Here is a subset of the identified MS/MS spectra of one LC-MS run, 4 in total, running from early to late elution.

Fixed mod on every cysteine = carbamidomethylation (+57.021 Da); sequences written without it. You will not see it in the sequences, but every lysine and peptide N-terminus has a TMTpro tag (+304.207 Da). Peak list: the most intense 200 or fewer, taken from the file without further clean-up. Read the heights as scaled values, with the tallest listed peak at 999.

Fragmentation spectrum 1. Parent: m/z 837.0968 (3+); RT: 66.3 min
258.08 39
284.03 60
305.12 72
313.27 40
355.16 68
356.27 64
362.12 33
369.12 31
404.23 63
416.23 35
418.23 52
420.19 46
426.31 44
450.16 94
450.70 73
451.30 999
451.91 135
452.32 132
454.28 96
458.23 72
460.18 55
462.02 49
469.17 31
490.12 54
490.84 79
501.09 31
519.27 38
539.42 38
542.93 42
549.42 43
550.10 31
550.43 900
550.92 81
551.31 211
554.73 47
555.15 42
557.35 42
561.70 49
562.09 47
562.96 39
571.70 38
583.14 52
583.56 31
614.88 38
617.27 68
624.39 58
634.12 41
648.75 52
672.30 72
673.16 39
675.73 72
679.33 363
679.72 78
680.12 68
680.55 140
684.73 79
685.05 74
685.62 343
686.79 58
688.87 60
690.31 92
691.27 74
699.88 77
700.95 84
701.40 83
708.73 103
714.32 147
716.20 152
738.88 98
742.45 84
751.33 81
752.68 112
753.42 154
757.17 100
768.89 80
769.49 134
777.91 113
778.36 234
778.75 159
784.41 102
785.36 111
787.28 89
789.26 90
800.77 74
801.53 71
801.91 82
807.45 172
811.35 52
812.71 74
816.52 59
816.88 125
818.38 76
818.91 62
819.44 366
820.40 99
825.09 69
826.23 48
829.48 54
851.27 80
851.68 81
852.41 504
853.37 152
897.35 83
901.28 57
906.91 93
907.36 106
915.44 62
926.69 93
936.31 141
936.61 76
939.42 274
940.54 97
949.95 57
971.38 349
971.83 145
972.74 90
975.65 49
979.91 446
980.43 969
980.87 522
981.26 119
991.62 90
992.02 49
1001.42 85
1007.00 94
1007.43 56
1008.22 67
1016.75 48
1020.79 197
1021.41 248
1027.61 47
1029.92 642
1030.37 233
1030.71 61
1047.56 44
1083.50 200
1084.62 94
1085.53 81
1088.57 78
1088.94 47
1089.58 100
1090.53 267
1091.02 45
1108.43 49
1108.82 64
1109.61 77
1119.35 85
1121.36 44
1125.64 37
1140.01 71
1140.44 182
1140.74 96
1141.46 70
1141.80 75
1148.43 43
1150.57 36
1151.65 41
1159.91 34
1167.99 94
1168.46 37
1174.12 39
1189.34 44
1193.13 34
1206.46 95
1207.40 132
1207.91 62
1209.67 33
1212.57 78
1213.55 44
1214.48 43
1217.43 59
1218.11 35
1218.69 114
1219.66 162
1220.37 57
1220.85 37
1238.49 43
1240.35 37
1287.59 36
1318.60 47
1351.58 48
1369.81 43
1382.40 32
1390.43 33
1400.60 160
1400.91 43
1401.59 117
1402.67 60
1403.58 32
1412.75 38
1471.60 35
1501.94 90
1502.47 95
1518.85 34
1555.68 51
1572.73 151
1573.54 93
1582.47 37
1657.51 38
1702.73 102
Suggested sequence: DGFEVSGSGPYTAEQEVK picked at isotope +1
Probability correct: 99%
Competing matches: none found
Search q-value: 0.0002
Taxon: Streptomyces formicae
Order not fixed by the main ion series: G2-F3, P10-Y11
Peak labels: 420.19 [b1]; 451.30 [y1]; 550.43 [y2]; 624.39 [b3]; 679.33 [y3]; 700.95 [b11++]; 742.45 [b12-H2O++]; 751.33 [b12++]; 753.42 [b4]; 757.17 [y11++]; 777.91 [b13-H2O++]; 785.36 [y12++]; 807.45 [y4]; 851.68 [b14++]; 852.41 [b5]; 853.37 [b5 13C]; 939.42 [b6]; 940.54 [b6 13C]; 971.38 [b16-H2O++]; 980.43 [b16++]; 1029.92 [b17++]; 1083.50 [b8]; 1084.62 [b8 13C]; 1090.53 [y7-H2O]; 1140.44 [b9]; 1400.60 [b11]; 1572.73 [b13]; 1573.54 [b13 13C]

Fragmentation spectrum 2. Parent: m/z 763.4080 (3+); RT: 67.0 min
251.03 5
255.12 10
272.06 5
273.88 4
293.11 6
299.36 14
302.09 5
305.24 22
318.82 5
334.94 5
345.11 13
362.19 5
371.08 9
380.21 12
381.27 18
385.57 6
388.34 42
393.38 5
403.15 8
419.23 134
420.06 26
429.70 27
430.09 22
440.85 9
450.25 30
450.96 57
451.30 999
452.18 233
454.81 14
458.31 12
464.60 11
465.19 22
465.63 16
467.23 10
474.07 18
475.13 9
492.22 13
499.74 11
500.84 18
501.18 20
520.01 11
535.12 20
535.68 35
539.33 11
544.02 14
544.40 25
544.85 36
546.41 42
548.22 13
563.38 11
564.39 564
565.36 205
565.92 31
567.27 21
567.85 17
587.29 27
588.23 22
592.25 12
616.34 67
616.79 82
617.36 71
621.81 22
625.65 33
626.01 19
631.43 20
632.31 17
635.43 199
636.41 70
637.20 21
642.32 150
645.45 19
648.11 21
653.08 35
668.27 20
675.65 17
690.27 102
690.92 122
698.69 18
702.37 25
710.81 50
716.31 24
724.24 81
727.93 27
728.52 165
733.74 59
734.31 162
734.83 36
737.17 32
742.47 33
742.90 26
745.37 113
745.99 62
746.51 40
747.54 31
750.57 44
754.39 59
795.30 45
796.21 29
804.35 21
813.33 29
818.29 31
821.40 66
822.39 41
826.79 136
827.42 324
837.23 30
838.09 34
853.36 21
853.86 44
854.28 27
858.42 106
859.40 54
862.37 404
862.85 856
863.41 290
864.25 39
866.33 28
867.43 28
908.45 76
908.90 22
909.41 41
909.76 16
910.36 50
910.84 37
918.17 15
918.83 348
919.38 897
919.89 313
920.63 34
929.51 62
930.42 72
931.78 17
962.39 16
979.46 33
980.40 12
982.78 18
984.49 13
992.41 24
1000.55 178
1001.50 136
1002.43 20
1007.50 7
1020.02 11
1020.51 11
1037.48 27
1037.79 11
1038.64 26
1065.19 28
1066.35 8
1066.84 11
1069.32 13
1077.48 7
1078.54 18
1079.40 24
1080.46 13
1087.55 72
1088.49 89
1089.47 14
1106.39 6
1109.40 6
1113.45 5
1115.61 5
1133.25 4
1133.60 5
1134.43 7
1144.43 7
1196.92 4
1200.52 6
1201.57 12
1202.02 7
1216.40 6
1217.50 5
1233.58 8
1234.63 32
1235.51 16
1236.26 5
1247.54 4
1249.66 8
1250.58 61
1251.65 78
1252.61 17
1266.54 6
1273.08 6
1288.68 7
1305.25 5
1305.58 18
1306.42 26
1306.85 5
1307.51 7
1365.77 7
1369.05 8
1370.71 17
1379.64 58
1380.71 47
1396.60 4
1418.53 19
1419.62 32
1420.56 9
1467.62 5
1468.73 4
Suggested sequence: NPENVAASYESGEALK picked at isotope +1
Probability correct: 99%
Competing matches: none found
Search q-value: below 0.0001
Taxon: Streptomyces formicae
Order not fixed by the main ion series: P2-V5, G12-E13
Peak labels: 419.23 [b1]; 420.06 [b1 13C]; 451.30 [y1]; 452.18 [y1 13C]; 546.41 [y2-H2O]; 564.39 [y2]; 565.36 [y2 13C]; 616.79 [b9-H2O++]; 635.43 [y3]; 636.41 [y3 13C]; 690.27 [b10++]; 734.31 [b11++]; 821.40 [y5]; 822.39 [y5 13C]; 826.79 [b13++]; 858.42 [b5]; 859.40 [b5 13C]; 862.85 [b14++]; 908.45 [y6]; 919.38 [b15++]; 929.51 [b6]; 1000.55 [b7]; 1001.50 [b7 13C]; 1037.48 [y7]; 1087.55 [b8]; 1250.58 [b9]; 1379.64 [b10]; 1380.71 [b10 13C]

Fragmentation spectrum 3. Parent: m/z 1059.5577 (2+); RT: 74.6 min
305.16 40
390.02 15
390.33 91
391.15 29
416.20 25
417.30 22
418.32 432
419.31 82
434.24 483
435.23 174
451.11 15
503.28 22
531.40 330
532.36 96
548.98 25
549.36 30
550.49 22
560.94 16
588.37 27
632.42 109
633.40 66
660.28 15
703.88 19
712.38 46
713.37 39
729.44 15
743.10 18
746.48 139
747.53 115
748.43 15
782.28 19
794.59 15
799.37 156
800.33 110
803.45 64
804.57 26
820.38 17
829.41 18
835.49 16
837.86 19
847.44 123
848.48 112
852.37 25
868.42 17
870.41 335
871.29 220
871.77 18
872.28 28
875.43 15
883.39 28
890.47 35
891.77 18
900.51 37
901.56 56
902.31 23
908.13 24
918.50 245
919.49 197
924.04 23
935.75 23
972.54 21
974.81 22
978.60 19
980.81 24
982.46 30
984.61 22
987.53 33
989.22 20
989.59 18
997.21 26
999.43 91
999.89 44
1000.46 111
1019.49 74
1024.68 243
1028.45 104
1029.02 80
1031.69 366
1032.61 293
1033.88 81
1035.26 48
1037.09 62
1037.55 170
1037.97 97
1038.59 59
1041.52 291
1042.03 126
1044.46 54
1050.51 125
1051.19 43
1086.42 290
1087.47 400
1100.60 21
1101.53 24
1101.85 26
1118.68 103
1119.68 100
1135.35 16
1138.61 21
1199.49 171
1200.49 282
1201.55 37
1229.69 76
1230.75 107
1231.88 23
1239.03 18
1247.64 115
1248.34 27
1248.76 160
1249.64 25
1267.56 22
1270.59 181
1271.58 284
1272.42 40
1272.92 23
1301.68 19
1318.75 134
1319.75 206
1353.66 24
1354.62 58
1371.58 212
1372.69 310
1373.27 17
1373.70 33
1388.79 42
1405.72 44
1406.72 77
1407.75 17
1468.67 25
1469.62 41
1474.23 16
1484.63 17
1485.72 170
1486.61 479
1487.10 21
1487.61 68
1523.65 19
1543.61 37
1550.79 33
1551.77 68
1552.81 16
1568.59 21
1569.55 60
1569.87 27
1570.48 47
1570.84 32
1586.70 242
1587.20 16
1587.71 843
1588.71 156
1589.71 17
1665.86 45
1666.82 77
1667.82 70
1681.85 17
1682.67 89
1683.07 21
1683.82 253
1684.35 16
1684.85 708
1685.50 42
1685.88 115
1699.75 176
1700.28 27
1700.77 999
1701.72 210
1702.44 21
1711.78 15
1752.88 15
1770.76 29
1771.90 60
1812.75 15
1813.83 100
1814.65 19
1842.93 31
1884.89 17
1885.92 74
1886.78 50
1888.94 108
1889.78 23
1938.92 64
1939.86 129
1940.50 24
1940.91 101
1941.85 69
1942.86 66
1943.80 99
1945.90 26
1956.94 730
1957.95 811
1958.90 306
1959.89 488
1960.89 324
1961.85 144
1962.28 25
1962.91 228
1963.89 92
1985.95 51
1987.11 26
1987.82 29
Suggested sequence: LLTNTALSEASYDSATR picked at isotope +1
Probability correct: 98%
Competing matches: none found
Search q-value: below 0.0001
Taxon: Streptomyces formicae
Order not fixed by the main ion series: S14-R17
Peak labels: 390.33 [a1]; 416.20 [y4-H2O]; 418.32 [b1]; 419.31 [b1 13C]; 434.24 [y4]; 435.23 [y4 13C]; 531.40 [b2]; 532.36 [b2 13C]; 549.36 [y5]; 632.42 [b3]; 712.38 [y6]; 746.48 [b4]; 799.37 [y7]; 847.44 [b5]; 852.37 [y8-H2O]; 870.41 [y8]; 871.29 [y8 13C]; 890.47 [a6]; 900.51 [b6-H2O]; 901.56 [b6-NH3]; 918.50 [b6]; 982.46 [y9-NH3]; 999.43 [y9]; 1031.69 [b7]; 1032.61 [b7 13C]; 1086.42 [y10]; 1100.60 [b8-H2O]; 1118.68 [b8]; 1199.49 [y11]; 1229.69 [b9-H2O]; 1230.75 [b9-NH3]; 1231.88 [b9-NH3 13C]; 1247.64 [b9]; 1270.59 [y12]; 1318.75 [b10]; 1353.66 [y13-H2O]; 1354.62 [y13-NH3]; 1371.58 [y13]; 1388.79 [b11-NH3]; 1405.72 [b11]; 1468.67 [y14-NH3]; 1485.72 [y14]; 1550.79 [b12-H2O]; 1551.77 [b12-NH3]; 1552.81 [b12-NH3 13C]; 1586.70 [y15]; 1665.86 [b13-H2O]; 1666.82 [b13-NH3]; 1667.82 [b13-NH3 13C]; 1683.82 [b13]; 1699.75 [y16]

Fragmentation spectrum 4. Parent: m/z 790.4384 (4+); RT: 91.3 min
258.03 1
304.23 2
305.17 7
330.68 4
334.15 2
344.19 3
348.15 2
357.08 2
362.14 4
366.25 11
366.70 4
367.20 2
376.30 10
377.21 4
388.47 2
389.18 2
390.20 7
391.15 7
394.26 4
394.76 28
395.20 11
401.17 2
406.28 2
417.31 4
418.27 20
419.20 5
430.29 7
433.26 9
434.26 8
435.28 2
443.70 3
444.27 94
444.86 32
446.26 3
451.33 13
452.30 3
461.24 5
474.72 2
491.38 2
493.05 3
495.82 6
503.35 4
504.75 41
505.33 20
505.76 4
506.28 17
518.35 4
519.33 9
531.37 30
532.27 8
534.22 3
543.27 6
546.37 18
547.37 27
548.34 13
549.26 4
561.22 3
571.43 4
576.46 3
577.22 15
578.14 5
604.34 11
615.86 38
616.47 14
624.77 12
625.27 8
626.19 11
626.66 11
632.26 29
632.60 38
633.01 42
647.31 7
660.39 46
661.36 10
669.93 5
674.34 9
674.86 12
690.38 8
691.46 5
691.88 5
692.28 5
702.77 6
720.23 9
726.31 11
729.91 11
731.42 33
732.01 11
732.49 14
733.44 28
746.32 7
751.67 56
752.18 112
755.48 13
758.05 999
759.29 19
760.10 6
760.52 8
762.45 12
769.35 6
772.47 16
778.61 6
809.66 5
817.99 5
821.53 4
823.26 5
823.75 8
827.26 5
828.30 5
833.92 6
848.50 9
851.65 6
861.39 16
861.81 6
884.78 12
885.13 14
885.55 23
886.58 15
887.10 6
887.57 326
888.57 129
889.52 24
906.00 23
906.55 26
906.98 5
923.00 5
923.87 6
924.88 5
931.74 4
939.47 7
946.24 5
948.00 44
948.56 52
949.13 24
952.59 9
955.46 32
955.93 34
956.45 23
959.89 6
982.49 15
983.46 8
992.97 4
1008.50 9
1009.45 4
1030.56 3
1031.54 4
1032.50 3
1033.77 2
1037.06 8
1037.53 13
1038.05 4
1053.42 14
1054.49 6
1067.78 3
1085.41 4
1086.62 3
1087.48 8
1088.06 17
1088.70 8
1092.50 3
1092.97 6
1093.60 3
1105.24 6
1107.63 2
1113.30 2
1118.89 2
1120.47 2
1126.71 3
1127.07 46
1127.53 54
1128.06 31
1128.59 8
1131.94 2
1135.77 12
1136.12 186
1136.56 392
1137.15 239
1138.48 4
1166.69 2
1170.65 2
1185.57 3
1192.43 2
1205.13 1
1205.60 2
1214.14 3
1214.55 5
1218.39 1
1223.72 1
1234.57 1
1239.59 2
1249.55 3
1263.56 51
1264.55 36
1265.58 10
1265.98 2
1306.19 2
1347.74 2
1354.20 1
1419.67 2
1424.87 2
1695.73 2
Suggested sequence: LLEAGVPTYVDKPIAYELADSER picked at isotope +1
Probability correct: 99%
Competing matches: none found
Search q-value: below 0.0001
Taxon: Streptomyces formicae
Order not fixed by the main ion series: G5-V6, P7-Y9, D11-K12, P13-R23
Peak labels: 418.27 [b1]; 419.20 [b1 13C]; 444.27 [b6++]; 531.37 [b2]; 532.27 [b2 13C]; 660.39 [b3]; 661.36 [b3 13C]; 731.42 [b4]; 752.18 [y17-NH3+++ or y17-H2O+++]; 758.05 [y17+++]; 887.57 [b6]; 888.57 [b6 13C]; 906.00 [y13++]; 948.00 [b12++]; 955.93 [y14++]; 1127.07 [y17-H2O++]; 1136.56 [y17++]; 1263.56 [y11]; 1264.55 [y11 13C]

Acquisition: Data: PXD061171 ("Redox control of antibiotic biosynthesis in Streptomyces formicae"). Biological source: Streptomyces formicae. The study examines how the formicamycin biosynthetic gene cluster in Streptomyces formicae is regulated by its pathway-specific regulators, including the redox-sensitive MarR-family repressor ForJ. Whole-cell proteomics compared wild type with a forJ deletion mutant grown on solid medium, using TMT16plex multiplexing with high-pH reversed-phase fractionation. The proteins underwent trypsin digestion. The fragmentation method was CID, and the measurements were made on Orbitrap Eclipse. MS2 resolution: low (0.5 m/z tolerance).